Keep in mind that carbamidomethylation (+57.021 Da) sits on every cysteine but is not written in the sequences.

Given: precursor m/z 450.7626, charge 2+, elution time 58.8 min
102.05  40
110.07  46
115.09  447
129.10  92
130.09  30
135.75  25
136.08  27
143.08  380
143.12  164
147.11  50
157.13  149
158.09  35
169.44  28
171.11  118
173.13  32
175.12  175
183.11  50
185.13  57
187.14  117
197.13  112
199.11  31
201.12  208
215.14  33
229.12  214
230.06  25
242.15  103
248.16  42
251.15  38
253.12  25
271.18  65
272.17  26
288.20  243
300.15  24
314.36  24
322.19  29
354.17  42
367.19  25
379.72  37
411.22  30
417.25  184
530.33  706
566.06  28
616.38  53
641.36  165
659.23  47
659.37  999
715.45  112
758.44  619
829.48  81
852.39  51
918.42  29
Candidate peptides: {"AAVELELR": "99%"}
Modified residues: none
Molecular formula: C39H69N11O13
Precursor mass error: +3.3 ppm
Backbone bonds with an ion: 7 of 7
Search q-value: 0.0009
From protein: Uncharacterized protein (RvY_08992-1, A0A1D1VCE9)
Protein positions: 47-54
Neutral mass: 899.511 Da
Residues whose order the peaks leave open: none
Peak labels: 102.05 (immonium E) | 115.09 (a(2)) | 143.08 (b(2)) | 143.12 (AV-CO internal) | 158.09 (y(1)-NH3) | 171.11 (AV internal) | 175.12 (y(1)) | 201.12 (VE-CO internal) | 229.12 (VE internal) | 242.15 (b(3)) | 271.18 (y(2)-NH3) | 288.20 (y(2)) | 300.15 (AVE internal) | 379.72 (y(6) 2+) | 417.25 (y(3)) | 530.33 (y(4)) | 641.36 (y(5)-H2O) | 659.37 (y(5)) | 758.44 (y(6)) | 829.48 (y(7))

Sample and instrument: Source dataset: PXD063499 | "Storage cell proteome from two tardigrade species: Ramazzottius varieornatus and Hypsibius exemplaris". Organisms in this study: Ramazzottius varieornatus and Hypsibius exemplaris. Recorded for this sample: material: storage cells; treatment: starved 48 h. Digestion was done with trypsin. Fragmentation by HCD; spectra measured on Orbitrap Exploris 480.